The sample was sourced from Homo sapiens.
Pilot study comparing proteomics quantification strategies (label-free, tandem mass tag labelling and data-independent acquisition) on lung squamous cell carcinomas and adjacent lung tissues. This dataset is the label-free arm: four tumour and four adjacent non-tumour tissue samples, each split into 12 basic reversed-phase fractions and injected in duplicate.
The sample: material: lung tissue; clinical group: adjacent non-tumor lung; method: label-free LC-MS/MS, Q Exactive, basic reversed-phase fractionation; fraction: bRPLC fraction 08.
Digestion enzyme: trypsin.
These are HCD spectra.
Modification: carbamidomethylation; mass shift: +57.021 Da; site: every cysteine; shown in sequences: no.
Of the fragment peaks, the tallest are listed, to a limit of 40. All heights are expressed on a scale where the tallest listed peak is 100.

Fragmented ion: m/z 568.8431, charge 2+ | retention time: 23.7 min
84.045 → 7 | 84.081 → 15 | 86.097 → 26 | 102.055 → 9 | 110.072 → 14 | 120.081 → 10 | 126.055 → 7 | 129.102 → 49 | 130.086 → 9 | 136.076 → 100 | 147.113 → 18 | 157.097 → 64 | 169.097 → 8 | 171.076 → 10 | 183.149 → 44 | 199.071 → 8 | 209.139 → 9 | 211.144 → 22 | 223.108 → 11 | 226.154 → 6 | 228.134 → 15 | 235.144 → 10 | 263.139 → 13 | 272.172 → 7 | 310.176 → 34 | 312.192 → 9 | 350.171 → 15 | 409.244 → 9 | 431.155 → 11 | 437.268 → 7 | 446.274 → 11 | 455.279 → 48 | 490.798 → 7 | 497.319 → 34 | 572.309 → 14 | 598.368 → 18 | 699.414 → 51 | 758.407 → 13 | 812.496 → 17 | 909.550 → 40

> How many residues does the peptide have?
It has 10 residues.

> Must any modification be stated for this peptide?
Yes, record carbamylation on the N-terminus.

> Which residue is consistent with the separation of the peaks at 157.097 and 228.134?
Spacing 71.037 -> alanine (A), residue mass 71.037.

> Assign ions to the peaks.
{"272.172": "y2 +PR", "497.319": "y4 +PK", "598.368": "y5 +T", "699.414": "y6 +T", "812.496": "y7 +L", "909.550": "y8 +P", "455.279": "y8^2", "490.798": "y9^2 +A", "157.097": "b1 +[Carbamyl]-L", "228.134": "b2 +A", "446.274": "y8-18^2", "129.102": "a1", "169.097": "AP internal", "183.149": "PL-28 internal", "211.144": "PL internal", "226.154": "PK internal", "312.192": "PLT internal", "84.081": "imm(K-17)", "86.097": "imm(L/I)"}

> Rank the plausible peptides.
[Carbamyl]-LAPLTTPKPR
Estimated confidence: 99%

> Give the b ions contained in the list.
b1 and b2.

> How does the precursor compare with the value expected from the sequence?
Theory gives m/z 568.8429; the error is then +0.3 ppm.